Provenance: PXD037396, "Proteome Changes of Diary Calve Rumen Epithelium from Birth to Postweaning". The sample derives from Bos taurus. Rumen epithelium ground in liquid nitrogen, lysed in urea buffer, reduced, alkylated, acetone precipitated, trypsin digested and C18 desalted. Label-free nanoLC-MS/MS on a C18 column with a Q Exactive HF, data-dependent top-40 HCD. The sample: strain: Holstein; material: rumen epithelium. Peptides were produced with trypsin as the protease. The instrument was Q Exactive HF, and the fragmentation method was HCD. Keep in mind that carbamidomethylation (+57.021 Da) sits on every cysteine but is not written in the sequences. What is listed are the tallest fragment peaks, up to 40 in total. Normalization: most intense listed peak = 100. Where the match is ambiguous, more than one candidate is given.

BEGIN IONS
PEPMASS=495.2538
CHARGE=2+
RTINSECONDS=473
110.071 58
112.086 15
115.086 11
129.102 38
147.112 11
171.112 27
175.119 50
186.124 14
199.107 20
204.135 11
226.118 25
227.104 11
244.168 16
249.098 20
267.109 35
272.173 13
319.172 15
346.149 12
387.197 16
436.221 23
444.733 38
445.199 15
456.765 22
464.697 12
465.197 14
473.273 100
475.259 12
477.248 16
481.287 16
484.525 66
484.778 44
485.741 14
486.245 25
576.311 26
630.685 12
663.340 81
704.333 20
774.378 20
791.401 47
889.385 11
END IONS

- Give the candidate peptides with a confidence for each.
  TPQSSAVSGR, high

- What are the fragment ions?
  112.086: imm. R-NH3
171.112: a2+
175.119: y1+
199.107: b2+
319.172: y3+
387.197: y8-H2O++
436.221: y9-NH3++
444.733: y9++
486.245: parent-H2O++
576.311: y6+
663.340: y7+
774.378: y8-NH3+
791.401: y8+

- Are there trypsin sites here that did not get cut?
  Zero.

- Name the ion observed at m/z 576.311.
  m/z 576.311: y6+, the last 6 residues (SAVSGR), charge 1+.

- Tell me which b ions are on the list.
  b2.